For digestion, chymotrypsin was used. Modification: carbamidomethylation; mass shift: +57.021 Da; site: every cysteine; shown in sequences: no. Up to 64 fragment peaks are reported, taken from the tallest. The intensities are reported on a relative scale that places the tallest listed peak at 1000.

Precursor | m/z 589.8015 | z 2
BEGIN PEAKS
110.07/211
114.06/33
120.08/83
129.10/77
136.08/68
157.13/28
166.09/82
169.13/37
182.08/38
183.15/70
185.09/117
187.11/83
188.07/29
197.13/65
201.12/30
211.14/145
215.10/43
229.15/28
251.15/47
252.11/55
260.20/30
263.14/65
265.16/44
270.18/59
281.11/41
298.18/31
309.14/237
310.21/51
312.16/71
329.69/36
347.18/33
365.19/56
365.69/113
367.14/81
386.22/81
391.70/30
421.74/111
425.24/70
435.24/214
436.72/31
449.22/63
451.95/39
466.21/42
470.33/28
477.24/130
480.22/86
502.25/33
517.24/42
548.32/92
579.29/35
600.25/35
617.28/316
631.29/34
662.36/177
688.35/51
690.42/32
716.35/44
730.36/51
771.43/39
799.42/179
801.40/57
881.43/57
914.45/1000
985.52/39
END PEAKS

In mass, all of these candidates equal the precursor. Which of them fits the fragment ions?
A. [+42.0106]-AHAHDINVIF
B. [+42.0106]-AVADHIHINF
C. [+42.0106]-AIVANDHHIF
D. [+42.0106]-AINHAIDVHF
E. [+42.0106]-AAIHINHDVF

Answer: E

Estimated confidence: very strong, 99%
Fragment assignments: Imm-H (110.07); b1 (114.06); Imm-F (120.08); y1 (166.09); b2 (185.09); int DV-CO (187.11); int DV (215.10); int IH (251.15); int NH (252.11); y2 (265.16); a3 (270.18); b3 (298.18); int HIN (365.19); int NHD (367.14); b7-NH3 2+ (391.70); b4 (435.24); b8-NH3 2+ (449.22); int NHDV (466.21); int INHD (480.22); int HINH (502.25); y4 (517.24); b5 (548.32); y5 (631.29); b6 (662.36); a7 (771.43); b7 (799.42); y7 (881.43); b8 (914.45)